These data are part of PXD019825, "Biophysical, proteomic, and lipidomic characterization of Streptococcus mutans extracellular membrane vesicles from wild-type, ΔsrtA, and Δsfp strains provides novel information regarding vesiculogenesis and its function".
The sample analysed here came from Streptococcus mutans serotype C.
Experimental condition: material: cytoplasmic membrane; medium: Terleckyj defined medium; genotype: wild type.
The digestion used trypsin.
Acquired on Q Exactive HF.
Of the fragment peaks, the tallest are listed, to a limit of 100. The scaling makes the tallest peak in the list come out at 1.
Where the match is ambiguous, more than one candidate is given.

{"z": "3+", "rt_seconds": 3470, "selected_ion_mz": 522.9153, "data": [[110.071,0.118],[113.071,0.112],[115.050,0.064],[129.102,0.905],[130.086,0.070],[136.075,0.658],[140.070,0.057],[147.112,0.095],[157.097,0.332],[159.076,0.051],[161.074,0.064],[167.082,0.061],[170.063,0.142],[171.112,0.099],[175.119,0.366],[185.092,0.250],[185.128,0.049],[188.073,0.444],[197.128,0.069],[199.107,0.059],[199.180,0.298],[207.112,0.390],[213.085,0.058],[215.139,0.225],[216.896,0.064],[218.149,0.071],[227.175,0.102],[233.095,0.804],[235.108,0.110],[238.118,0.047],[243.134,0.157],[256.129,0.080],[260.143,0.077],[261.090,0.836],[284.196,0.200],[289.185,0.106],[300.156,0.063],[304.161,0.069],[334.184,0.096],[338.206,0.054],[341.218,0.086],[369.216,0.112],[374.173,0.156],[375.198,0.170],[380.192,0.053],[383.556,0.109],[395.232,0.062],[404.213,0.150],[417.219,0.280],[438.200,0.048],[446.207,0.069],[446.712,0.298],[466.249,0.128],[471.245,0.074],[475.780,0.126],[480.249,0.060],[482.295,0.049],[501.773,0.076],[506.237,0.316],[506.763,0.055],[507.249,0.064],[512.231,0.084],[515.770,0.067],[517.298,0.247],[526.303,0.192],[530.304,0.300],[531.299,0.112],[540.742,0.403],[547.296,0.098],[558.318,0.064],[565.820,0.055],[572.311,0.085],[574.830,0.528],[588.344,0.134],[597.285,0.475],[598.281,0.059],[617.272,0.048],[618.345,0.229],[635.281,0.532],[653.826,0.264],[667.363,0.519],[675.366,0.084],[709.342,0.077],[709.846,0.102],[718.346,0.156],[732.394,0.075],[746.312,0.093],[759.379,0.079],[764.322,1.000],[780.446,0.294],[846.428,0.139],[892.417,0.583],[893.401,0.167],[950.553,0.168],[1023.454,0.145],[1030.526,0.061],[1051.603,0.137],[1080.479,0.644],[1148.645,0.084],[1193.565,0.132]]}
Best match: MELLGMKEEMAER
Reliability: 99%
Modified residues: none
Elemental formula: C64H111N17O22S3
Mass error: -0.7 ppm
Bond coverage: 12 of 12
Protein match: Fe-S cluster assembly ATPase SufC (sufC, A0AAX1K0V3)
Residues: 128-140
Measured neutral mass: 1565.724 Da
Fragment annotation: 171.112 int LG, 175.119 y1, 199.180 int LL-CO, 215.139 int EL-CO, 227.175 int LL, 233.095 a2, 243.134 int EL, 260.143 int MK, 261.090 b2, 284.196 int LLG, 304.161 y2, 374.173 b3, 375.198 y3, 438.200 y7-NH3²⁺, 446.207 int GMKE, 446.712 y7²⁺, 506.237 y4, 512.231 y8²⁺, 540.742 y9²⁺, 597.285 y10²⁺, 617.272 y5-H2O, 635.281 y5, 653.826 y11²⁺, 709.342 y12-H2O²⁺, 709.846 y12-H2O²⁺ isotope, 718.346 y12²⁺, 746.312 y6-H2O, 764.322 y6, 892.417 y7, 1023.454 y8, 1080.479 y9, 1193.565 y10
Likely interfering peptide: YAPSPTGLLHIGNAR (3+, m/z 522.95): 235.108 b2, 417.219 y4, 530.304 y5, 667.363 y6, 780.446 y7, 950.553 y9, 1051.603 y10, 1148.645 y11